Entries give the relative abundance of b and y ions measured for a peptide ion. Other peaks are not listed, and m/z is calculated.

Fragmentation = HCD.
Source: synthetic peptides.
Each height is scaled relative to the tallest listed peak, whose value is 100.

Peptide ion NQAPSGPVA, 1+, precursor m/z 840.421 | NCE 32
189.123 | 1.00 (y2+); 243.109 | 35.01 (b2+); 286.176 | 20.00 (y3+); 314.146 | 26.00 (b3+); 343.198 | 17.00 (y4+); 430.230 | 6.00 (y5+); 527.282 | 100.00 (y6+); 555.252 | 3.00 (b6+); 598.320 | 23.00 (y7+); 751.373 | 1.00 (b8+)

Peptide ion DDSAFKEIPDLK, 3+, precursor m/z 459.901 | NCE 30
147.113 | 45.00 (y1+); 231.061 | 30.00 (b2+); 236.642 | 24.00 (y4++); 260.197 | 100.00 (y2+); 375.224 | 10.00 (y3+); 389.130 | 3.00 (b4+); 421.753 | 6.00 (y7++); 472.277 | 89.01 (y4+); 495.287 | 12.00 (y8++); 530.805 | 8.00 (y9++);
536.199 | 3.00 (b5+); 574.322 | 36.01 (y10++); 585.361 | 10.00 (y5+); 631.835 | 13.00 (y11++); 714.403 | 16.00 (y6+); 793.336 | 33.01 (b7+); 842.498 | 11.00 (y7+); 989.567 | 3.00 (y8+)

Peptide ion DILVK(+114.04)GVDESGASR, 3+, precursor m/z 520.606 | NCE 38
175.119 | 10.00 (y1+); 229.118 | 41.99 (b2+); 262.151 | 7.00 (y2+); 333.188 | 6.00 (y3+); 342.202 | 18.01 (b3+); 390.210 | 27.00 (y4+); 477.242 | 41.99 (y5+); 560.273 | 17.00 (y10++); 606.284 | 35.01 (y6+); 609.807 | 3.00 (y11++);
721.311 | 48.00 (y7+); 820.380 | 15.00 (y8+); 877.401 | 100.00 (y9+); 1119.539 | 21.00 (y10+)

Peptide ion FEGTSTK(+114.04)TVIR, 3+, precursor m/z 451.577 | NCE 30
175.119 | 29.00 (y1+); 277.118 | 32.01 (b2+); 288.203 | 24.00 (y2+); 334.140 | 4.00 (b3+); 365.732 | 10.00 (y5++); 387.271 | 29.00 (y3+); 416.256 | 13.00 (y6++); 435.187 | 5.00 (b4+); 459.772 | 11.00 (y7++); 488.319 | 100.00 (y4+);
510.296 | 12.00 (y8++); 538.807 | 7.00 (y9++); 603.328 | 3.00 (y10++); 730.457 | 23.00 (y5+); 831.505 | 14.00 (y6+); 918.537 | 16.00 (y7+); 1019.584 | 1.00 (y8+)

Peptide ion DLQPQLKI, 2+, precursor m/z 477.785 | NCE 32
132.102 | 6.85 (y1+); 229.118 | 35.62 (b2+); 260.197 | 21.92 (y2+); 299.700 | 2.74 (y5++); 357.177 | 10.96 (b3+); 373.281 | 16.44 (y3+); 501.340 | 5.48 (y4+); 598.392 | 100.00 (y5+); 695.372 | 1.37 (b6+); 726.451 | 5.48 (y6+)

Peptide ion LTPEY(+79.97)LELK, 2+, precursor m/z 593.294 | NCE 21
215.139 | 9.00 (b2+); 260.197 | 1.00 (y2+); 486.228 | 100.00 (y7++); 536.752 | 3.00 (y8++); 971.449 | 14.00 (y7+)

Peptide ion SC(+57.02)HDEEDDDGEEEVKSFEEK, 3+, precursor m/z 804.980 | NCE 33
147.113 | 48.00 (y1+); 248.070 | 18.99 (b2+); 276.155 | 66.02 (y2+); 384.200 | 10.00 (y6++); 385.129 | 38.99 (b3+); 405.198 | 17.00 (y3+); 433.735 | 14.00 (y7++); 437.138 | 4.00 (b7++); 494.651 | 9.00 (b8++); 498.256 | 4.00 (y8++);
500.156 | 45.00 (b4+); 552.165 | 12.00 (b9++); 552.266 | 25.00 (y4+); 562.777 | 25.00 (y9++); 580.675 | 15.00 (b10++); 627.298 | 4.00 (y10++); 629.198 | 34.01 (b5+); 639.298 | 100.00 (y5+); 645.197 | 15.00 (b11++); 655.809 | 39.99 (y11++);
709.718 | 12.00 (b12++); 713.323 | 18.99 (y12++); 758.241 | 37.99 (b6+); 767.393 | 96.00 (y6+); 770.836 | 11.00 (y13++); 774.239 | 4.00 (b13++); 828.350 | 15.00 (y14++); 866.462 | 54.00 (y7+); 873.268 | 28.00 (b7+); 892.871 | 14.00 (y15++);
931.337 | 4.00 (b16++); 957.392 | 15.00 (y16++); 988.295 | 26.00 (b8+); 995.504 | 49.00 (y8+); 1014.906 | 37.99 (y17++); 1069.392 | 9.00 (b18++); 1083.435 | 33.01 (y18++); 1103.322 | 37.99 (b9+); 1124.547 | 41.99 (y9+); 1133.914 | 4.00 (b19++);
1160.343 | 34.01 (b10+); 1253.590 | 4.00 (y10+); 1289.386 | 29.00 (b11+); 1310.611 | 10.00 (y11+); 1418.428 | 12.00 (b12+); 1425.638 | 4.00 (y12+); 1547.471 | 12.00 (b13+); 1646.539 | 3.00 (b14+)

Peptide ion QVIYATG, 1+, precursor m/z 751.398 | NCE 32
177.087 | 17.00 (y2+); 228.134 | 100.00 (b2+); 248.124 | 8.00 (y3+); 341.218 | 68.99 (b3+); 411.187 | 4.00 (y4+); 504.282 | 12.00 (b4+); 524.271 | 3.00 (y5+); 575.319 | 8.00 (b5+)

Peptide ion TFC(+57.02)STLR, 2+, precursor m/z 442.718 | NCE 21
175.119 | 2.00 (y1+); 249.123 | 28.00 (b2+); 288.203 | 1.00 (y2+); 318.660 | 10.00 (y5++); 389.251 | 3.00 (y3+); 392.195 | 12.00 (y6++); 409.154 | 3.00 (b3+); 476.283 | 20.00 (y4+); 636.313 | 100.00 (y5+); 783.382 | 4.00 (y6+)

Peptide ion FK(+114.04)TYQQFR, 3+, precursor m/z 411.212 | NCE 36
175.119 | 100.00 (y1+); 322.187 | 64.01 (y2+); 390.214 | 25.00 (b2+); 450.246 | 77.98 (y3+); 491.261 | 26.00 (b3+); 578.305 | 32.01 (y4+); 654.325 | 7.00 (b4+); 741.368 | 14.00 (y5+); 842.416 | 12.00 (y6+)

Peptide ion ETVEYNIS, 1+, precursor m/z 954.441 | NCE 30
231.098 | 35.06 (b2+); 330.166 | 71.44 (b3+); 459.209 | 100.00 (b4+); 622.272 | 27.27 (b5+); 736.315 | 36.35 (b6+); 849.399 | 40.26 (b7+)